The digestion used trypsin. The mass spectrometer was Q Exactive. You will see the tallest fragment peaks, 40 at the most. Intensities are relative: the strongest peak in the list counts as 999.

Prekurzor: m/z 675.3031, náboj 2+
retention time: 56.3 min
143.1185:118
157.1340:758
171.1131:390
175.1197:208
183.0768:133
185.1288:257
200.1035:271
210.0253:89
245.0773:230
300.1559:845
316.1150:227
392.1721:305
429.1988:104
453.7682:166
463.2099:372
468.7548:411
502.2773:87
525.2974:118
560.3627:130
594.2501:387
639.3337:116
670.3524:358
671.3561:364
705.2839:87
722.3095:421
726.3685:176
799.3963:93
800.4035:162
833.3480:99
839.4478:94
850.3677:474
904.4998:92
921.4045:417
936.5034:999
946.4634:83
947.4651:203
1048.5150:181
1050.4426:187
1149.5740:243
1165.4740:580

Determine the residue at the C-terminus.
Arginine, R.

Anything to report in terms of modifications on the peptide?
Yes. The peptide carries the following: carbamidomethylation on C11.

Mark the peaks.
a2 at 157.1340, y1 at 175.1197, b2 at 185.1288, internal AQ at 200.1035, internal DE at 245.0773, b3 at 300.1559, internal DEA at 316.1150, y3 at 392.1721, b4 at 429.1988, y4 at 463.2099, y5 at 594.2501, y6-17 at 705.2839, y6 at 722.3095, y7-17 at 833.3480, y7 at 850.3677, y8 at 921.4045, y9 at 1050.4426, y10 at 1165.4740

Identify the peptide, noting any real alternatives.
  AIDEAQQMAGC(+57.02)R | 99%
Apparently also in the isolation window: VAELPLSHAQQR [z=2] - b2 at 171.1131, y4 at 502.2773, y5 at 639.3337, y6 at 726.3685, y7 at 839.4478, y8 at 936.5034